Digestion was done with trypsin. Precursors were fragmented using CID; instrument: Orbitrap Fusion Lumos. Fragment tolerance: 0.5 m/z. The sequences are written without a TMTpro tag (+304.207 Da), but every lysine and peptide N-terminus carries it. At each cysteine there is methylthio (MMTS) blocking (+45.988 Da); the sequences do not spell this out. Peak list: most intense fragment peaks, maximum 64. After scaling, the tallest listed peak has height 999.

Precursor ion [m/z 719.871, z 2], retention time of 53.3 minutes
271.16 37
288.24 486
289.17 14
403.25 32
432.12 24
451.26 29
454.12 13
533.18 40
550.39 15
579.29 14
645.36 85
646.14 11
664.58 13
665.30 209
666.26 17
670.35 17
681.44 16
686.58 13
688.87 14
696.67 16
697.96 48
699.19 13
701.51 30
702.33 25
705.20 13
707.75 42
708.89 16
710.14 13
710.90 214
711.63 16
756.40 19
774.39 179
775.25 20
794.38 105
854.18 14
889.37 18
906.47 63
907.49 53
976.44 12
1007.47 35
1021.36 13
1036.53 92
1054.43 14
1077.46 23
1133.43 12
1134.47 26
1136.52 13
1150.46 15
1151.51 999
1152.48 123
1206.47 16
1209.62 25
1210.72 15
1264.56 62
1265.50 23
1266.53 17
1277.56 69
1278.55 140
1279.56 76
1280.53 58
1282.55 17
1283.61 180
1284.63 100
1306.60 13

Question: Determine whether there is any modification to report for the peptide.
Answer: No modifications to list.

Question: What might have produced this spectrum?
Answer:
1. GTSDELEDLR	99%

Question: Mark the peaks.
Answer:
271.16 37 y2-17
288.24 486 y2
289.17 14 ?
403.25 32 y3
432.12 24 ?
451.26 29 ?
454.12 13 ?
533.18 40 ?
550.39 15 ?
579.29 14 ?
645.36 85 y5
646.14 11 ?
664.58 13 ?
665.30 209 b4
666.26 17 b4 M+1
670.35 17 ?
681.44 16 ?
686.58 13 ?
688.87 14 ?
696.67 16 ?
697.96 48 ?
699.19 13 ?
701.51 30 ?
702.33 25 ?
705.20 13 ?
707.75 42 ?
708.89 16 ?
710.14 13 ?
710.90 214 precursor-18^2
711.63 16 ?
756.40 19 ?
774.39 179 y6
775.25 20 y6 M+1
794.38 105 b5
854.18 14 ?
889.37 18 ?
906.47 63 ?
907.49 53 b6
976.44 12 ?
1007.47 35 ?
1021.36 13 ?
1036.53 92 b7
1054.43 14 ?
1077.46 23 y9
1133.43 12 ?
1134.47 26 b8-17
1136.52 13 ?
1150.46 15 ?
1151.51 999 b8
1152.48 123 b8 M+1
1206.47 16 ?
1209.62 25 ?
1210.72 15 ?
1264.56 62 b9
1265.50 23 b9 M+1
1266.53 17 ?
1277.56 69 ?
1278.55 140 ?
1279.56 76 ?
1280.53 58 ?
1282.55 17 ?
1283.61 180 ?
1284.63 100 ?
1306.60 13 ?